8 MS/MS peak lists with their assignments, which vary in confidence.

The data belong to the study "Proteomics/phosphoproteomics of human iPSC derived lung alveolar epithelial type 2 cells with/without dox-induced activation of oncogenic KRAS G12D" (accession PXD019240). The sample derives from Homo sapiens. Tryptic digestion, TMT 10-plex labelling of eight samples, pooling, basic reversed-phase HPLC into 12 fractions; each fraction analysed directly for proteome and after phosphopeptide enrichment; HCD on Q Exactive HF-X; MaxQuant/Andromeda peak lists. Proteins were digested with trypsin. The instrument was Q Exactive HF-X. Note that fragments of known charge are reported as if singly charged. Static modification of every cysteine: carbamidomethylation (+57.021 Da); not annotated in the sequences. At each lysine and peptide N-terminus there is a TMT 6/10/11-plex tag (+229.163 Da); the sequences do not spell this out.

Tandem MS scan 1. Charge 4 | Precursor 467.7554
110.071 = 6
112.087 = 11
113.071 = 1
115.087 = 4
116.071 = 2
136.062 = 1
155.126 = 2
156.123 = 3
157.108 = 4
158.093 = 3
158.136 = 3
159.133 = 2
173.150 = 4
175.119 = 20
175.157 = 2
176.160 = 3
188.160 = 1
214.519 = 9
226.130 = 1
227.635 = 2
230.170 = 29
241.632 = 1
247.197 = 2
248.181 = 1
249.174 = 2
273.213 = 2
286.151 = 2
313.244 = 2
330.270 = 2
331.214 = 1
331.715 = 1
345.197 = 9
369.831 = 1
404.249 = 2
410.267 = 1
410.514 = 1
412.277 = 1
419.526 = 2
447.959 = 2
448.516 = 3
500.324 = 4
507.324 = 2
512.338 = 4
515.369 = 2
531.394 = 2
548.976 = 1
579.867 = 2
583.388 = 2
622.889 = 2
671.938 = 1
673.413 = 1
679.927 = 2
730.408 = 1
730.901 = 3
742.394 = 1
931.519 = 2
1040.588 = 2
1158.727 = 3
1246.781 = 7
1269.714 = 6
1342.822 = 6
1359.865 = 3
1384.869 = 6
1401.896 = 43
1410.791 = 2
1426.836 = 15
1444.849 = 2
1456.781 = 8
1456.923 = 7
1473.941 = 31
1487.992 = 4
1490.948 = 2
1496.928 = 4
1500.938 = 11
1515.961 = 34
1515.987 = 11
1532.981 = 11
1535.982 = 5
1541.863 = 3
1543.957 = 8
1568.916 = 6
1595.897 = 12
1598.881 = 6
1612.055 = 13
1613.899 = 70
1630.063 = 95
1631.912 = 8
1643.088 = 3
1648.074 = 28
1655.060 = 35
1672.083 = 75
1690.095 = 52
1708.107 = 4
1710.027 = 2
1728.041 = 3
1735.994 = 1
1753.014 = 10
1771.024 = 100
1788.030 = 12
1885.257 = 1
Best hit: DHKSNS(+79.97)KER (prob. 85%); alternatively DHKS(+79.97)NSKER (prob. 5%)
The doubt is over which residue is modified.
Chemical formula: C67[13C]12H134N20[15N]3O26P | Calculated mass: 1866.9922 Da | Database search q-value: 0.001 | Stretches of unproven order: K3-N5, K7-E8
Fragment matches, assuming the first: H immonium at 110.07, R-NH3 immonium at 112.09, y1-H2O at 157.11, y1-NH3 at 158.09, y1 at 175.12, tag ion at 230.17, b2^2 at 241.63, y2-H2O at 286.15, y3^2 at 331.21, b1 at 345.20, y6-H3PO4 at 931.52, b5 at 1040.59

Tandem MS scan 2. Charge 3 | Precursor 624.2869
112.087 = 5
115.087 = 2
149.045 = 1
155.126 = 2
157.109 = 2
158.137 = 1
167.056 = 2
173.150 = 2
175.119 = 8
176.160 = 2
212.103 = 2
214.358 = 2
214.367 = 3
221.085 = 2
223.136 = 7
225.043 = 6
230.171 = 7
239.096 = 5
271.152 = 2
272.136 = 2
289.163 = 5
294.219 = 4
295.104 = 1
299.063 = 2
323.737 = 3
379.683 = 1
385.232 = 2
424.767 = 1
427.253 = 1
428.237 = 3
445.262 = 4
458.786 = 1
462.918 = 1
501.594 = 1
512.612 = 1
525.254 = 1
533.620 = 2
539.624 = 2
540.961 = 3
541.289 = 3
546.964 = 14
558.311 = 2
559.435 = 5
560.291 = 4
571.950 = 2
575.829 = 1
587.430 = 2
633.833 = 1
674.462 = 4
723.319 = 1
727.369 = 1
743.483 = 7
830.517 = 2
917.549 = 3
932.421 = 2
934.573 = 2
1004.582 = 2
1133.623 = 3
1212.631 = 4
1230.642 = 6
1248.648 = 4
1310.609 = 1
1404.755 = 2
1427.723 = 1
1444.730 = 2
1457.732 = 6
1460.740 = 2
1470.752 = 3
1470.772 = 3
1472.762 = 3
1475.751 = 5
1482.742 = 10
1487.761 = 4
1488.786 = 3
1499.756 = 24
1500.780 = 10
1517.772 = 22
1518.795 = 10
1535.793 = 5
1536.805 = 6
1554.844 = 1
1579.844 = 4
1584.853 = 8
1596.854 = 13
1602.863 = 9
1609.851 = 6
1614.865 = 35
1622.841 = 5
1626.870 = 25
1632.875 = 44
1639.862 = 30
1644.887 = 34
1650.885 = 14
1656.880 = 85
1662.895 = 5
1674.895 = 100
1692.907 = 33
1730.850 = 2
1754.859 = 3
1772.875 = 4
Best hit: KSS(+79.97)SSS(+79.97)EDRNR (prob. 60%); alternatively KSSSS(+79.97)S(+79.97)EDRNR (prob. 25%)
The doubt is over which residue is modified.
Fragment matches, assuming the first: R-NH3 immonium at 112.09, y1-H2O at 157.11, y1 at 175.12, y3^2 at 223.14, tag ion at 230.17, y2-H2O at 271.15, y2-NH3 at 272.14, y2 at 289.16, b1^2 at 294.22, y6-H3PO4^2 at 379.68, y3-H2O at 427.25, y3-NH3 at 428.24, y3 at 445.26, a1 at 559.44, y4 at 560.29, b1 at 587.43, b2 at 674.46, b3-H3PO4 at 743.48, b4-H3PO4 at 830.52, b5-H3PO4 at 917.55, y8-H3PO4 at 932.42

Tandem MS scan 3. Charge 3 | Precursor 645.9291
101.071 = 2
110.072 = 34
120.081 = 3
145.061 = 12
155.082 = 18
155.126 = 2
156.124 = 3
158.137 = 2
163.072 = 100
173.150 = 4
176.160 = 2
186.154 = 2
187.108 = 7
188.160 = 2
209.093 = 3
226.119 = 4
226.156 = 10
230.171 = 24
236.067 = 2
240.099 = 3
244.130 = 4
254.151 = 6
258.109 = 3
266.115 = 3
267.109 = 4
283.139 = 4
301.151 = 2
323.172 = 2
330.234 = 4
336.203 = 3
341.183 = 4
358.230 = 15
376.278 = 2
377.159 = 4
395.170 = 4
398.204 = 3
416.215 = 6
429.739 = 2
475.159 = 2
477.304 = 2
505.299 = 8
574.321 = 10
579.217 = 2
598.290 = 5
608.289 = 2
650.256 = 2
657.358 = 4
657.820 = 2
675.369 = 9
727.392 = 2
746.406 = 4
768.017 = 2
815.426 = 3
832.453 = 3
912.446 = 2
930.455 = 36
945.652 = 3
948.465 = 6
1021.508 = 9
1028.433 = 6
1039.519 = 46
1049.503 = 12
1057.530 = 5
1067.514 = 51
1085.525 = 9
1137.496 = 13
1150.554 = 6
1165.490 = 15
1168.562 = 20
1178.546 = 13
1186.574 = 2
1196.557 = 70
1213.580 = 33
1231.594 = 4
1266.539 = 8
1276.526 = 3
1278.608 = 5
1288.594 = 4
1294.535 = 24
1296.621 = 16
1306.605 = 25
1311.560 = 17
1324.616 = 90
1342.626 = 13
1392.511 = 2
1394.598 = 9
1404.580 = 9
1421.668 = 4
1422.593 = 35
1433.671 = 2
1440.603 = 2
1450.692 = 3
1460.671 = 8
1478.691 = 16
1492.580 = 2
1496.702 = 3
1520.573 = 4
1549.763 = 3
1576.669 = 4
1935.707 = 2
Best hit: QFS(+79.97)TAS(+79.97)DHEQPGVSG (prob. 80%); alternatively QFST(+79.97)AS(+79.97)DHEQPGVSG (prob. 15%)
The doubt is over which residue is modified.
Fragment matches, assuming the first: Q immonium at 101.07, H immonium at 110.07, F immonium at 120.08, y2-H2O at 145.06, y2 at 163.07, tag ion at 230.17, y3-H2O at 244.13, int. PGV at 254.15, int. QPG at 283.14, y4-H2O at 301.15, a1 at 330.23, int. PGVS at 341.18, b1 at 358.23, int. HEQ-H2O at 377.16, int. HEQ at 395.17, y5-H2O at 398.20, y5 at 416.22, a2 at 477.30, b2 at 505.30, b3-H3PO4 at 574.32, b4-H3PO4 at 675.37, b5-H3PO4 at 746.41, b7-H3PO4 at 1028.43, b8-H3PO4 at 1165.49, b9-H3PO4 at 1294.54, b9 at 1392.51, b10-H3PO4 at 1422.59, a10 at 1492.58, b10 at 1520.57, b12-H3PO4 at 1576.67

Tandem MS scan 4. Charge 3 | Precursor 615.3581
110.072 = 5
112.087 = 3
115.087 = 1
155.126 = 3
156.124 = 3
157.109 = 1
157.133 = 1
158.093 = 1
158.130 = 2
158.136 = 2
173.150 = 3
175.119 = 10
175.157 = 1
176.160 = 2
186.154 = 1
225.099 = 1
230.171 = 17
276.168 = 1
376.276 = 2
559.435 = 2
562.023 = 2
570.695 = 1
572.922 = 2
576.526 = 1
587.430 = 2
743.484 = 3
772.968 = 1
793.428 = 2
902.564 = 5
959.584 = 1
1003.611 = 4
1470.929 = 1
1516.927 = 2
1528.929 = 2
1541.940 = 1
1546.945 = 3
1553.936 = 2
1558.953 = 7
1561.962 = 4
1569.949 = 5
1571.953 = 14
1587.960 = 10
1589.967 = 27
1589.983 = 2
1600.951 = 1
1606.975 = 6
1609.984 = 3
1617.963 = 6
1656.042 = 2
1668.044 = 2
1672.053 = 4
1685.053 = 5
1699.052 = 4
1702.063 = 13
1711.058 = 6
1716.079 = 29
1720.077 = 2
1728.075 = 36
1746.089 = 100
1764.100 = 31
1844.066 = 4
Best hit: KSS(+79.97)TPKTATR (prob. 50%); alternatively KS(+79.97)STPKTATR (prob. 35%)
The doubt is over which residue is modified.
Fragment matches, assuming the first: R-NH3 immonium at 112.09, y1-H2O at 157.11, y1-NH3 at 158.09, y1 at 175.12, tag ion at 230.17, y2 at 276.17, a1 at 559.44, b1 at 587.43, b3-H3PO4 at 743.48, y6 at 902.56, y7 at 1003.61, b8-H3PO4 at 1470.93, p at 1844.07

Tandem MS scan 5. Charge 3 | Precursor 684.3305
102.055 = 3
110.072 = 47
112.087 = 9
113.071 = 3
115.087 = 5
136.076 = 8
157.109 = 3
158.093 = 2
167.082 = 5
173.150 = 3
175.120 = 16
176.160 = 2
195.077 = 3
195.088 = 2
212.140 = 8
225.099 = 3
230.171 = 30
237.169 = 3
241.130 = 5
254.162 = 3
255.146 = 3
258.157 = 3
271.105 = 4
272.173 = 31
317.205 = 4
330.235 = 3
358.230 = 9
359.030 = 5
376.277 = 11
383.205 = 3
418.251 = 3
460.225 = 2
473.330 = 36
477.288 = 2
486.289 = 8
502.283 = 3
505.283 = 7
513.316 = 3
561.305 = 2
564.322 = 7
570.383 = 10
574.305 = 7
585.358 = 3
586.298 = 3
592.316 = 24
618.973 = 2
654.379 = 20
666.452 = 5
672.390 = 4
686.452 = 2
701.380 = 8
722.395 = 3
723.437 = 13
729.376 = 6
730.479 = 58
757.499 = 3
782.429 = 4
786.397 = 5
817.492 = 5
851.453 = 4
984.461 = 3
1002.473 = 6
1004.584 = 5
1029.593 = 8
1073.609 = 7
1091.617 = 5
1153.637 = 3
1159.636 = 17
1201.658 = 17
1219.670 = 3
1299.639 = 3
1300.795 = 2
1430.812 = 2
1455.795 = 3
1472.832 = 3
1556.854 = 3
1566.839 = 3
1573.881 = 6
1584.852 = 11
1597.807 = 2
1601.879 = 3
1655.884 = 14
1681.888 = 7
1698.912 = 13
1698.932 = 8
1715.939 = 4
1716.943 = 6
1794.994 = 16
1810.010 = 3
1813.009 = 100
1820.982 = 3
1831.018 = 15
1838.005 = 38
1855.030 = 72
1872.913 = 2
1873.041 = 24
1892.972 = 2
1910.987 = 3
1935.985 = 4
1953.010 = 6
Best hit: QQVS(+79.97)PPRS(+79.97)PQREPR (prob. 90%)
Chemical formula: C77[13C]4H138N27[15N]O30P2 | Calculated mass: 2049.9713 Da | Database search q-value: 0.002 | Stretches of unproven order: P5-S8, P9-E12
Fragment matches: E immonium at 102.06, R-NH3 immonium at 112.09, y1-H2O at 157.11, y1-NH3 at 158.09, y1 at 175.12, tag ion at 230.17, y2-H2O at 254.16, y2-NH3 at 255.15, y2 at 272.17, a1 at 330.24, b1 at 358.23, y3-H2O at 383.21, b2 at 486.29, b3 at 585.36, b8-H3PO4^2 at 586.30, b4-H3PO4 at 654.38, y6 at 782.43, y7-H3PO4 at 851.45, b7-H3PO4 at 1004.58, y10-H3PO4 at 1201.66, y10 at 1299.64

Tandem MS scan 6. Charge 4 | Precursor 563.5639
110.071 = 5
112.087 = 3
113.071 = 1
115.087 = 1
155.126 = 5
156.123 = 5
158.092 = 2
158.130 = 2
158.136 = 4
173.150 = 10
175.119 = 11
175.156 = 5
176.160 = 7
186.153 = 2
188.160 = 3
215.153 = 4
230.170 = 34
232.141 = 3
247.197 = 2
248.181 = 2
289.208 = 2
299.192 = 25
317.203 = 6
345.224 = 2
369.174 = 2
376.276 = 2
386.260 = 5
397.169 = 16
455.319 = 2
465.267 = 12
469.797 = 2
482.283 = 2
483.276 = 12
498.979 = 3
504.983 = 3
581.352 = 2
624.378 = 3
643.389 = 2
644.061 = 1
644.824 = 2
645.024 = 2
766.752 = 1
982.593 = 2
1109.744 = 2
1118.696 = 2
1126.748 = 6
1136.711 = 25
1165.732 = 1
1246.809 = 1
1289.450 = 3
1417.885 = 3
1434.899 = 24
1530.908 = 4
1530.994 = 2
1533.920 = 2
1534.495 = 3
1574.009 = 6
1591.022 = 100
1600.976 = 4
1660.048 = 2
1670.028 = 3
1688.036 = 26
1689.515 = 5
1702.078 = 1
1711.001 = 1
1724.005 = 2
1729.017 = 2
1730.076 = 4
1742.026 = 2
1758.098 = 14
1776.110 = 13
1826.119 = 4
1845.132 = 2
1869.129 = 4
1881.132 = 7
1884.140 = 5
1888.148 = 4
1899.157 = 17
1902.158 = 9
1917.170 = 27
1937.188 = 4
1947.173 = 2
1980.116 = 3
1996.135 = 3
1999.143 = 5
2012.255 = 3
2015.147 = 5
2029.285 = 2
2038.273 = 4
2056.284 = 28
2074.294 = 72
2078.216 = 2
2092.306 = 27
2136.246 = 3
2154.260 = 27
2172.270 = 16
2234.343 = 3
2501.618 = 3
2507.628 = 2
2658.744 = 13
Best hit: S(+79.97)PS(+79.97)PKPTKVHIGR (prob. 85%); alternatively S(+79.97)PSPKPT(+79.97)KVHIGR (prob. 10%)
The doubt is over which residue is modified.
Chemical formula: C86[13C]12H168N23[15N]3O29P2 | Calculated mass: 2250.2259 Da | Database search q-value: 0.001 | Stretches of unproven order: P2-S3, P4-K5, P6-K8
Fragment matches, assuming the first: H immonium at 110.07, R-NH3 immonium at 112.09, y1-NH3 at 158.09, y1 at 175.12, tag ion at 230.17, y2 at 232.14, y3 at 345.22, a1 at 369.17, b1 at 397.17, y4 at 482.28, y5 at 581.35, int. PKPTKV at 1109.74, y8-H2O at 1118.70, y8 at 1136.71, y10-NH3 at 1574.01, y10 at 1591.02, y11-H3PO4 at 1660.05

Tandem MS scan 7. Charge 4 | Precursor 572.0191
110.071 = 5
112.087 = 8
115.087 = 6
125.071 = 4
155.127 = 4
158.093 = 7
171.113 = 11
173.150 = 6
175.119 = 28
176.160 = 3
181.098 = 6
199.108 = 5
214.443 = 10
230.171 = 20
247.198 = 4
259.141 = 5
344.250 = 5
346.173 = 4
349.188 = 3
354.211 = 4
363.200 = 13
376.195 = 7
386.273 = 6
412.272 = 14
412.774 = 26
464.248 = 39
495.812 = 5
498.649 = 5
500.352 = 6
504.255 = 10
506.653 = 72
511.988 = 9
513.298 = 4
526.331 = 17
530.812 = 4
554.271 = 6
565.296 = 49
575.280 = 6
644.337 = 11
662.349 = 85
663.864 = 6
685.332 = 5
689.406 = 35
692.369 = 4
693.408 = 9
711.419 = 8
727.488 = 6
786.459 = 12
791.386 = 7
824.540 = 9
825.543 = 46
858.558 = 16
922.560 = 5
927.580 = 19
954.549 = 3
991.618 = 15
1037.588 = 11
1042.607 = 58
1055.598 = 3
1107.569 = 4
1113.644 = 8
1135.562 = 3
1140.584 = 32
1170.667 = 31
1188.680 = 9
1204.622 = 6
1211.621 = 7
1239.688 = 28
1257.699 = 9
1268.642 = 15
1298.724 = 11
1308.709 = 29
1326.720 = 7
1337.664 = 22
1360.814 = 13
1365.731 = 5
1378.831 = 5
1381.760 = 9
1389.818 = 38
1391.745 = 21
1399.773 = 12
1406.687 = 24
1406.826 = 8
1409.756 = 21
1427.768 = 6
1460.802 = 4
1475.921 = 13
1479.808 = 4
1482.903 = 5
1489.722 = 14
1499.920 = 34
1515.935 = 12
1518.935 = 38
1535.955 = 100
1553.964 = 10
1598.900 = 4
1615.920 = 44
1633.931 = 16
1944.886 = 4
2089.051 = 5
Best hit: KRDS(+79.97)DAGSST(+79.97)PTTSTR (prob. 65%); alternatively KRDS(+79.97)DAGSS(+79.97)TPTTSTR (prob. 25%); alternatively KRDS(+79.97)DAGS(+79.97)STPTTSTR (prob. 5%)
The doubt is over which residue is modified.
Fragment matches, assuming the first: R-NH3 immonium at 112.09, y1-NH3 at 158.09, y1 at 175.12, tag ion at 230.17, y2-NH3 at 259.14, y3-NH3 at 346.17, y3 at 363.20, y4 at 464.25, y5 at 565.30, y6-H2O at 644.34, y6 at 662.35, b3 at 858.56, b4-H3PO4 at 927.58, b5-H3PO4 at 1042.61, b6-H3PO4 at 1113.64, b5 at 1140.58, b7-H3PO4 at 1170.67, b6 at 1211.62, b8-H3PO4 at 1257.70, b7 at 1268.64, b8-H2O at 1337.66

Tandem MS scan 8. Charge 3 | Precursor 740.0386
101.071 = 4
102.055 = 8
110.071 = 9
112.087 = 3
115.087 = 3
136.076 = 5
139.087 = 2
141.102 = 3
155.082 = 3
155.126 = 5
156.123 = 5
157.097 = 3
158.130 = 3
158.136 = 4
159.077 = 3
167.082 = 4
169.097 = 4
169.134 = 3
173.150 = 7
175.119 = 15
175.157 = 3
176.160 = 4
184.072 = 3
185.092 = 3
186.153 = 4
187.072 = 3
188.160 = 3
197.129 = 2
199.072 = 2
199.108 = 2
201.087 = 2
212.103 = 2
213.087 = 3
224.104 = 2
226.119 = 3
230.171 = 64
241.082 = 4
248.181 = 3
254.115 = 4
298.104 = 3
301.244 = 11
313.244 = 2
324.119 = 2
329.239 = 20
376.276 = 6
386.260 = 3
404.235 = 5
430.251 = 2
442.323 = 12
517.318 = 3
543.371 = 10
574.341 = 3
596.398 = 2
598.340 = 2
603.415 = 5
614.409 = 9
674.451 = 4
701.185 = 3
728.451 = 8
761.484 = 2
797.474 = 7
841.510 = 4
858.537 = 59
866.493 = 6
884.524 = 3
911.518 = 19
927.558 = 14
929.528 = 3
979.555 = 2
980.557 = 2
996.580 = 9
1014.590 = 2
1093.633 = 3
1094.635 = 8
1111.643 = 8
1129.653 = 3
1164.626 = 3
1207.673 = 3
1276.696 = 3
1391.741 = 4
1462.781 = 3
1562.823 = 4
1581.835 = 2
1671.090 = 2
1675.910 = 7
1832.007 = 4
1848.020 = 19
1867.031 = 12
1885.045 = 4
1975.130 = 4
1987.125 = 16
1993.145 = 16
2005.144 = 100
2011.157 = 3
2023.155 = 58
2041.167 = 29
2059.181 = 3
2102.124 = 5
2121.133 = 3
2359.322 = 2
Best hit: VLTANS(+79.97)NPSS(+79.97)PSAAKR (prob. 95%)
Chemical formula: C82[13C]8H156N24[15N]2O34P2 | Calculated mass: 2217.0962 Da | Stretches of unproven order: S6-S10, A14-K15
Fragment matches: R-NH3 immonium at 112.09, y1 at 175.12, tag ion at 230.17, a1 at 301.24, b1 at 329.24, b2 at 442.32, b3 at 543.37, b4-H2O at 596.40, y3 at 603.42, b4 at 614.41, y4 at 674.45, b5 at 728.45, y5 at 761.48, b6-H3PO4 at 797.47, y6-NH3 at 841.51, y6 at 858.54, b7-H3PO4 at 911.52, y7-H3PO4 at 927.56, y8-H3PO4 at 1014.59, y9-H3PO4 at 1111.64